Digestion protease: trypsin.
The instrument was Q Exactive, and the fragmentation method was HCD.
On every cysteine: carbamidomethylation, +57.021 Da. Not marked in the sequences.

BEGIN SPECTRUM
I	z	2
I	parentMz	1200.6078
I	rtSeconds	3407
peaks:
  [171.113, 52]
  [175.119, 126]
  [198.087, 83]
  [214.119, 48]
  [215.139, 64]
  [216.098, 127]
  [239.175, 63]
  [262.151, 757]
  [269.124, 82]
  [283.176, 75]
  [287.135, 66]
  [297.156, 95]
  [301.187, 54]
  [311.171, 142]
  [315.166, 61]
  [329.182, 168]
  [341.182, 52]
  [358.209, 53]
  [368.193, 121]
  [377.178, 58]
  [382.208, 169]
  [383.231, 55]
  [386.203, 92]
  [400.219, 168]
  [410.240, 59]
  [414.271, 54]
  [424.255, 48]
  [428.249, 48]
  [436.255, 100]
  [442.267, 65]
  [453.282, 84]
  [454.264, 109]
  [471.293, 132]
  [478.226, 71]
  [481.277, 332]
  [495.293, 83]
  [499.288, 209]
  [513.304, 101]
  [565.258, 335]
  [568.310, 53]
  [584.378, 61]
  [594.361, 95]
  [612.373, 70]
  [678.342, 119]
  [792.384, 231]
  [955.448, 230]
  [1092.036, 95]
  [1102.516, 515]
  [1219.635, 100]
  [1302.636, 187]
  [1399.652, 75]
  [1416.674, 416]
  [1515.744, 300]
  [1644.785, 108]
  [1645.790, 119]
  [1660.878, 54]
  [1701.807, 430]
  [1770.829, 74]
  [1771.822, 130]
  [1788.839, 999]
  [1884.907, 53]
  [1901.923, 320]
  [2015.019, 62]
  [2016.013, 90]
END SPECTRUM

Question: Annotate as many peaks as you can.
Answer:
171.113 b2
175.119 y1
198.087 NT-H2O internal
214.119 VN internal
215.139 TL internal
216.098 NT internal
262.151 y2
297.156 VNT-H2O internal
315.166 VNT internal
329.182 GGTL internal
358.209 a5
368.193 b5-H2O
377.178 y3
386.203 b5
471.293 a6
478.226 y4
481.277 b6-H2O
499.288 b6
565.258 y5
584.378 a7
594.361 b7-H2O
612.373 b7
678.342 y6
792.384 y7
955.448 y8
1102.516 y9
1302.636 y11
1399.652 y12-NH3
1416.674 y12
1515.744 y13
1644.785 y14
1645.790 y14+i
1701.807 y15
1770.829 y16-H2O
1771.822 y16-NH3
1788.839 y16
1884.907 y17-NH3
1901.923 y17
2015.019 y18
2016.013 y18+i

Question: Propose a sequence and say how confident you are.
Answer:
#1 AVGGTLISGEVNTVFYNISTDSR 98%

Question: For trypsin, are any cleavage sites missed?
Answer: Zero.

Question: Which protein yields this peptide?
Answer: UDP-N-acetylmuramoyl-tripeptide--D-alanyl-D-alanine ligase (murF, A3DE30, Acetivibrio thermocellus), residues 12 to 34.

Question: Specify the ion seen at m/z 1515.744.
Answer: Assignment for m/z 1515.744: y13, i.e. the last 13 residues (VNTVFYNISTDSR), charge 1+.